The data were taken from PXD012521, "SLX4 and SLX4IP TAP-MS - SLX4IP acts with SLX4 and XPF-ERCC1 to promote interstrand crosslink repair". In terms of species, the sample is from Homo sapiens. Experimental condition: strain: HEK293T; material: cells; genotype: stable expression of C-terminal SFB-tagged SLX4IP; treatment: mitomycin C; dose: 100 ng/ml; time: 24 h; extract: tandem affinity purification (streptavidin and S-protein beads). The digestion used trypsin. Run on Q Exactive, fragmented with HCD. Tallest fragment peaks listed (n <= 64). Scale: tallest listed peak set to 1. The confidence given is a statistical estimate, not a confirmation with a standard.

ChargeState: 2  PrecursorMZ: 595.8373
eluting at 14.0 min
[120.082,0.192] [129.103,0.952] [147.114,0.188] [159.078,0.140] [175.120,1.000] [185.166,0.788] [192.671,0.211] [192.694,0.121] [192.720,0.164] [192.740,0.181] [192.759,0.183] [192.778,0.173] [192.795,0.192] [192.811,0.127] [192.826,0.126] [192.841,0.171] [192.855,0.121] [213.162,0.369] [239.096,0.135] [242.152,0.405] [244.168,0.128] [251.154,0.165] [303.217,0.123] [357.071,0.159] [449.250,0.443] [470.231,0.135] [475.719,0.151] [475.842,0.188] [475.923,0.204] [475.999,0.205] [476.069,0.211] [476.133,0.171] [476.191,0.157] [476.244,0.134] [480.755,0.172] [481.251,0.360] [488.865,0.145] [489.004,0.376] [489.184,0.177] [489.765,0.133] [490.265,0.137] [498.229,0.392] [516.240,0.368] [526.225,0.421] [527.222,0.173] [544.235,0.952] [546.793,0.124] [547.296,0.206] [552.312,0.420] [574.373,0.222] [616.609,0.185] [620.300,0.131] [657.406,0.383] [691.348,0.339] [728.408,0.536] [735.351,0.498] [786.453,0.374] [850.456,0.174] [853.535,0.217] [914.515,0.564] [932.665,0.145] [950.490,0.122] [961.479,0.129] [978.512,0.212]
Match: VLQEM[+15.9949]ASLKR
Confidence in the match: secure, 99%
Other possibilities: none
Calculated monoisotopic mass: 1189.6489 Da | Precursor mass error: +9.4 ppm | Share of listed intensity explained: 28% | Backbone bonds with an ion: 5 of 9 | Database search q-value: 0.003 | Organism: Homo sapiens | Observed mass: 1189.660 Da
Fragment matches: 175.120 (y1); 303.217 (y2); 574.373 (y5); 850.456 (y7); 978.512 (y8); 213.162 (b2); 657.406 (y6-CH4SO); 786.453 (y7-CH4SO); 914.515 (y8-CH4SO); 961.479 (y8-NH3); 480.755 (y8-H2O(2+)); 481.251 (y8-NH3(2+)); 185.166 (a2)